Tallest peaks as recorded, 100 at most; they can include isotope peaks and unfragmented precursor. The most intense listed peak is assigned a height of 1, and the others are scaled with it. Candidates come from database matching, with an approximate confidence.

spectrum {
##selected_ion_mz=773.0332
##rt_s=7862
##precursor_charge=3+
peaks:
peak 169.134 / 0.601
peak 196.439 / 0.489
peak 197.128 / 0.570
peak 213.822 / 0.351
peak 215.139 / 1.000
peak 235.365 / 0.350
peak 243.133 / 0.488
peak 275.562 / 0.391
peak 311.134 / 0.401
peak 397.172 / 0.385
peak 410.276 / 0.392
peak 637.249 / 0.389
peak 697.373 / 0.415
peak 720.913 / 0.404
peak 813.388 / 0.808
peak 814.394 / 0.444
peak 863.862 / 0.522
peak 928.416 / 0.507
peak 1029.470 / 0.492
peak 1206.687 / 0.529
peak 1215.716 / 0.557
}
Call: EIFPVAGIMDTNTDTC(cam)YTIR
Probability correct: 0.60
Precursor neutral mass: 2316.078 Da
Peak annotations:
* 215.139 = a2
* 243.133 = b2
* 813.388 = y6
* 814.394 = y6 isotope
* 928.416 = y7
* 1029.470 = y8

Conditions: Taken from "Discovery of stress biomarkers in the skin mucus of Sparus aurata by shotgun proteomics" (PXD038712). Biological source: Sparus aurata. Proteins were proteolysed with trypsin. Spectra were acquired on Q Exactive.